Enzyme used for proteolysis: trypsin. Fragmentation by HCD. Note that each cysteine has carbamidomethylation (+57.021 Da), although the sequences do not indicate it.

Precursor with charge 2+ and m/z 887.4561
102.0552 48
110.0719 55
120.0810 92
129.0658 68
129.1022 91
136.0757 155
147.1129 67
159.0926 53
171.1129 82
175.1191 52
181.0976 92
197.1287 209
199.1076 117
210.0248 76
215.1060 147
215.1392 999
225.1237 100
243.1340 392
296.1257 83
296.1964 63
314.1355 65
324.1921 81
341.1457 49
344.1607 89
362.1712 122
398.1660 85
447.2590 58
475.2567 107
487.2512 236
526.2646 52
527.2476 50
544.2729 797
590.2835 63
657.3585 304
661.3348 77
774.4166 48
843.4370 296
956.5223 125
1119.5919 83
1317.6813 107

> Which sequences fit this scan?
1. EIVDPTYLWIGPNEK, probability 99%

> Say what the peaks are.
102.0552 is a1; 129.1022 is y1-H2O; 136.0757 is Imm-Y; 147.1129 is y1; 159.0926 is Imm-W; 171.1129 is int. IG; 181.0976 is int. PT-H2O; 199.1076 is int. PT; 215.1392 is a2; 225.1237 is b2-H2O; 243.1340 is b2; 296.1257 is int. DPT-H2O; 314.1355 is int. DPT; 324.1921 is b3-H2O; 341.1457 is int. PNE; 344.1607 is int. PTY-H2O; 362.1712 is int. PTY; 398.1660 is int. GPNE; 475.2567 is int. PTYL; 487.2512 is y4; 526.2646 is y5-H2O; 527.2476 is y5-NH3; 544.2729 is y5; 657.3585 is y6; 661.3348 is int. PTYLW; 774.4166 is int. PTYLWI; 843.4370 is y7; 956.5223 is y8; 1119.5919 is y9; 1317.6813 is y11

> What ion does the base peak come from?
m/z 215.1392 is due to a2, that is, the first 2 residues (EI), charge 1+, minus CO.